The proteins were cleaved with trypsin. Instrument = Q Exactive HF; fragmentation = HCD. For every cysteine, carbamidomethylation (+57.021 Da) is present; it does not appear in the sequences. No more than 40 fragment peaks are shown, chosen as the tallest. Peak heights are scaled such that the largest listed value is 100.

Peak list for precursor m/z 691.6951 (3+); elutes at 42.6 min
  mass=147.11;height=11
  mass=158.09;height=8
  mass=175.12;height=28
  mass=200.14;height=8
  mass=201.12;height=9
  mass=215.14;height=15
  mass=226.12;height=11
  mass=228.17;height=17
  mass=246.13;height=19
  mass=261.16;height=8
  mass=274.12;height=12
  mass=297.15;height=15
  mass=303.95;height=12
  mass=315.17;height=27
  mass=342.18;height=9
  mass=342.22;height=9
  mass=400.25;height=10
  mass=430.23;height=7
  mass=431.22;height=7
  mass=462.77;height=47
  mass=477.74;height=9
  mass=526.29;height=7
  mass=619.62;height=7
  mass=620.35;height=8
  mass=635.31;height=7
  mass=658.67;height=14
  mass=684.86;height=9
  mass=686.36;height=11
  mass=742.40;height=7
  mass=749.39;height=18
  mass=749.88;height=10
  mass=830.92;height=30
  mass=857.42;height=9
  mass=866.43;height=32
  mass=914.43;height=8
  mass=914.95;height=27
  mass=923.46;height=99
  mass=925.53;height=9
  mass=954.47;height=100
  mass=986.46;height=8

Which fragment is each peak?
y1-17 158.09
y1 175.12
int(SL) 201.12
int(TL) 215.14
b2 228.17
b3 342.22
y7^2 462.77
y10^2 620.35
y16^3 658.67
y11^2 684.86
y12^2 749.39
y13^2 830.92
y14-18^2 857.42
y14^2 866.43
y15-17^2 914.95
y15^2 923.46

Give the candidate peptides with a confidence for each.
VKNAYEESLDHLETLRR (confident)